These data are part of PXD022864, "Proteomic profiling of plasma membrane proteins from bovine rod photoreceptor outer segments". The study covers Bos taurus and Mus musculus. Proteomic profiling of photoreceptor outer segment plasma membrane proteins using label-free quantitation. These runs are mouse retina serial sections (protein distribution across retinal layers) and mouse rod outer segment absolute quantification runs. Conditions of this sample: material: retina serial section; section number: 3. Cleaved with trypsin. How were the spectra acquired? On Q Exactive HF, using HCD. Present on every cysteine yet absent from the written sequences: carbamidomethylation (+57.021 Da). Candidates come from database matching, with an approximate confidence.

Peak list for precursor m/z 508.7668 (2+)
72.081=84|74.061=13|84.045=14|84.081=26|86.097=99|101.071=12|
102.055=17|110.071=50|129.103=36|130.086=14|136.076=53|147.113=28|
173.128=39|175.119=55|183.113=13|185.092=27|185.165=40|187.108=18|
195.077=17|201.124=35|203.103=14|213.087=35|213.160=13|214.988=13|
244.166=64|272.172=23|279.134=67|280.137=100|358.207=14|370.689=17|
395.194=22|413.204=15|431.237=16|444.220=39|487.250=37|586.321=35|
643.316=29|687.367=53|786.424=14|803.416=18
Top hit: ETVTVENPK (prob. 99%)
Mods: none
Calculated monoisotopic mass: 1015.5186 Da
Share of listed intensity explained: 38%
Bonds covered: 6 of 8
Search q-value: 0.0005
Protein: CBP80/20-dependent translation initiation factor (Ctif, Q6PEE2)
Protein positions: 273-281
Organism: Mus musculus
Precursor neutral mass: 1015.519 Da
Assigned peaks:
72.081=84 "V immonium"|74.061=13 "T immonium"|84.045=14 "E-18 immonium"|84.081=26 "K-17 immonium"|86.097=99 "n/a"|101.071=12 "n/a"|
102.055=17 "a1"|110.071=50 "n/a"|129.103=36 "y1-18"|130.086=14 "y1-17"|136.076=53 "n/a"|147.113=28 "y1"|
173.128=39 "n/a"|175.119=55 "n/a"|183.113=13 "n/a"|185.092=27 "n/a"|185.165=40 "n/a"|187.108=18 "n/a"|
195.077=17 "n/a"|201.124=35 "n/a"|203.103=14 "a2"|213.087=35 "b2-18"|213.160=13 "n/a"|214.988=13 "n/a"|
244.166=64 "y2"|272.172=23 "n/a"|279.134=67 "n/a"|280.137=100 "n/a"|358.207=14 "y3"|370.689=17 "n/a"|
395.194=22 "n/a"|413.204=15 "b4-18"|431.237=16 "n/a"|444.220=39 "n/a"|487.250=37 "y4"|586.321=35 "y5"|
643.316=29 "n/a"|687.367=53 "y6"|786.424=14 "n/a"|803.416=18 "n/a"